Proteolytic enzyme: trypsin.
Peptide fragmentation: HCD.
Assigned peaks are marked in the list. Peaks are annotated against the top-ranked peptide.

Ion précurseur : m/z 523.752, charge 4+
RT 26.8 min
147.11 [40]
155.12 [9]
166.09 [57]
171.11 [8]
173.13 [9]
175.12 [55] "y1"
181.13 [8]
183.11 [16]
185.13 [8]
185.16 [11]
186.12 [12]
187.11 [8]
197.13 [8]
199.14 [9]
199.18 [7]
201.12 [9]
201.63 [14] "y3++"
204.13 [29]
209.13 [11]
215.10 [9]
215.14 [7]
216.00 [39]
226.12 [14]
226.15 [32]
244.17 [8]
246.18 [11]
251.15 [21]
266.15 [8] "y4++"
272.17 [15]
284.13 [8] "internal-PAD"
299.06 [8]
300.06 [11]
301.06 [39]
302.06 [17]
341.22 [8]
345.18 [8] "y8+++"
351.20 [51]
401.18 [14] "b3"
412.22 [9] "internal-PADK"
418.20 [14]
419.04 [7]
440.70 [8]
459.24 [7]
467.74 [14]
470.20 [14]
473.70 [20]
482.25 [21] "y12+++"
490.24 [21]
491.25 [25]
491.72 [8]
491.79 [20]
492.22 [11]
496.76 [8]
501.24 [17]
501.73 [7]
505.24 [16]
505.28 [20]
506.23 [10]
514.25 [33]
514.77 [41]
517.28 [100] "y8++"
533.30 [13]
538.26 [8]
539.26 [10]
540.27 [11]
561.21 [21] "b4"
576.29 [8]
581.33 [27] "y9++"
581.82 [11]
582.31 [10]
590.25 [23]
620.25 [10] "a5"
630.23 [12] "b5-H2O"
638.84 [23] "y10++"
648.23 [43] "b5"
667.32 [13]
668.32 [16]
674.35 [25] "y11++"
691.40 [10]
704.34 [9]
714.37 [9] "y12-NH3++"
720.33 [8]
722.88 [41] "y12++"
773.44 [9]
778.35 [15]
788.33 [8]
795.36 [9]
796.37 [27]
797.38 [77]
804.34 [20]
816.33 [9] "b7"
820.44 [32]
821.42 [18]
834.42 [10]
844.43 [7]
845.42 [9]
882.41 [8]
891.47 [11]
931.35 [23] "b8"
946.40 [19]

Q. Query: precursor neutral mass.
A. Mass (neutral) 2090.979 Da, computed as (m/z − 1.00728) × 4.

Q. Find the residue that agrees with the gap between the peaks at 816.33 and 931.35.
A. The spacing comes out at 115.02. That corresponds to aspartate (D), residue mass 115.03.

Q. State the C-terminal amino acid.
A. Residue: arginine (R).

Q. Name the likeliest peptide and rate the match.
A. {"REDC[+57.0215]SPADKPYIEEARR": "confident, 99%"}

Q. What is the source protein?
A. Carboxymethylenebutenolidase homolog (Cmbl, Q8R1G2), residues 219 to 235.

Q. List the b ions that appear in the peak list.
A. b3, b4, b5, b7 and b8.